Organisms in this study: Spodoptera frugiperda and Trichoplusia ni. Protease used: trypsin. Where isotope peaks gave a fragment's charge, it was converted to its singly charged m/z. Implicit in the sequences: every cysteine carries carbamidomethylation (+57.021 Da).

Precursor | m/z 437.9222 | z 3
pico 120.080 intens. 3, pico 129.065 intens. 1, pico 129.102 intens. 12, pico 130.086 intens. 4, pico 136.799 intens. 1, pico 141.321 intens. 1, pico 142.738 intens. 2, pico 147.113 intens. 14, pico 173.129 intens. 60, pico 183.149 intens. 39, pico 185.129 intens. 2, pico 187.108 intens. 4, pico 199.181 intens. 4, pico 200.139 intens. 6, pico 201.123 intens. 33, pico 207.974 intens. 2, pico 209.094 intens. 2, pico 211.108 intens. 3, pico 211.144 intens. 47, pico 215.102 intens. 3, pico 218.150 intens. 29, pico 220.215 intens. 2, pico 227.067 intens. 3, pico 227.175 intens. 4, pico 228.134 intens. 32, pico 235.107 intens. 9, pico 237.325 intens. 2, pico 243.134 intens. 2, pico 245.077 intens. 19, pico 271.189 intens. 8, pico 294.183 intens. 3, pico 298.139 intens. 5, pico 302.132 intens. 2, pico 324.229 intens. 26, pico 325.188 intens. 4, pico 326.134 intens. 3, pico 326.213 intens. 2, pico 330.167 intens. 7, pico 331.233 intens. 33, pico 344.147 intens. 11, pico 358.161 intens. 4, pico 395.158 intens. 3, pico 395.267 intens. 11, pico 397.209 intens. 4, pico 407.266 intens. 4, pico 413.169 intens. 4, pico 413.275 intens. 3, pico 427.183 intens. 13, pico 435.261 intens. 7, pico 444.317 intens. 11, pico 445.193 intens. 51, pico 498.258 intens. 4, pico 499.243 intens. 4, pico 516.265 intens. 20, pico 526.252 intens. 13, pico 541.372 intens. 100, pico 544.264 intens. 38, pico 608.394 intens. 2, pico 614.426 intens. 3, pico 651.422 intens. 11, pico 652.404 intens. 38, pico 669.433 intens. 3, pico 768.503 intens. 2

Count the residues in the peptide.
Length: 12 residues.

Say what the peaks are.
147.113  y1 +K
218.150  y2 +A
331.233  y3 +I
444.317  y4 +I
541.372  y5 +P
271.189  y5²⁺
669.433  y6 +Q
768.503  y7 +V
201.123  b2 +SL
330.167  b3 +E
445.193  b4 +D
544.264  b5 +V
129.102  y1-H2O
130.086  y1-NH3
200.139  y2-H2O
652.404  y6-NH3
427.183  b4-H2O
526.252  b5-H2O
173.129  a2
516.265  a5
183.149  int(PI-CO)
185.129  int(IA)
187.108  int(DV-CO)
199.181  int(II-CO)
211.144  int(PI)
215.102  int(DV)
227.067  int(ED-H2O)
227.175  int(II)
228.134  int(VQ)
243.134  int(LE)
245.077  int(ED)
324.229  int(PII)
325.188  int(VQP)
326.134  int(EDV-H2O)
344.147  int(EDV)
358.161  int(LED)
395.267  int(PIIA)

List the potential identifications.
SLEDVVQPIIAK (99%)

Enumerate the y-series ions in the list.
y1, y2, y3, y4, y5, y6 and y7.

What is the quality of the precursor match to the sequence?
m/z (calc) = 437.9221; error = +0.2 ppm.